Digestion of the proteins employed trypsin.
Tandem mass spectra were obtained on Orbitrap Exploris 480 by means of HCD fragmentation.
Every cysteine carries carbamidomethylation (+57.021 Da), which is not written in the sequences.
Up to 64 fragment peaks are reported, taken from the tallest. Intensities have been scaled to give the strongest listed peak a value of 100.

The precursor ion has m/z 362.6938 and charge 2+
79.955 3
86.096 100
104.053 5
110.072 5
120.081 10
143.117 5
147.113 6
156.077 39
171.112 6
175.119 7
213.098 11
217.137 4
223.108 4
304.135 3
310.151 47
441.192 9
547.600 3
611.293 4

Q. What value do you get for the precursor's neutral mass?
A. It is 723.373 Da, since (m/z − 1.00728) × 2 gives that value.

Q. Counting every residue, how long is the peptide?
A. A total of 7 residues.

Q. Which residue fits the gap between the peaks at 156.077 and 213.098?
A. Gap 57.021: glycine (G), residue mass 57.021.

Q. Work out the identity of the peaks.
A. imm L/I (86.096) | y3 (310.151) | y1 (156.077) | y2 (213.098) | y4 (441.192) | b2 (171.112) | imm H (110.072) | imm M (104.053) | a2 (143.117) | y6 (611.293)

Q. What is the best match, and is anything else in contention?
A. IGIMPGH [99%]

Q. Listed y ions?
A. y1, y2, y3, y4 and y6.